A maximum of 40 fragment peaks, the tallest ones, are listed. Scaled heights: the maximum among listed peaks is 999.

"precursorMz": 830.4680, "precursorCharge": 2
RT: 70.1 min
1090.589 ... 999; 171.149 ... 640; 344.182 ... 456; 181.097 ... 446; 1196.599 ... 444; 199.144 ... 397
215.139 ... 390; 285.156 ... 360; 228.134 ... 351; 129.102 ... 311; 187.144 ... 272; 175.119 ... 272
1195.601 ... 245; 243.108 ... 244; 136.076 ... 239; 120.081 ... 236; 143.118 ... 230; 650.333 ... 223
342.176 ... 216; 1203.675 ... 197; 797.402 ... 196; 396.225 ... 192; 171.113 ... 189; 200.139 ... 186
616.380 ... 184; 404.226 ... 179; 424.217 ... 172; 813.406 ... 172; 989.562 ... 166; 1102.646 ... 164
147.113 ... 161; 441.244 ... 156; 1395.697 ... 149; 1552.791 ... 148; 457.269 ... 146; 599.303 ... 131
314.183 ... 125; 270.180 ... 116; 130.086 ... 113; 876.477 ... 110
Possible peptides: {"TLEILPSFSSPTVIR": 0.90}
PTMs: none | Elemental formula: C76H126N18O23 | Monoisotopic mass: 1658.9243 Da | Error: -1.7 ppm | Explained intensity: 29% | Bonds covered: 5 of 14 | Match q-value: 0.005 | Neutral mass: 1658.921 Da
Ions assigned: y1 175.119 | y10 1090.589 | y11 1203.675 | b2 215.139 | b3 344.182 | b4 457.269 | a2 187.144 | Imm-F 120.081

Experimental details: The sample: organism: Metallosphaera javensis; material: whole cells; treatment: none (host monoculture). Protease used: trypsin. MS/MS on Orbitrap Exploris 480, fragmentation by HCD.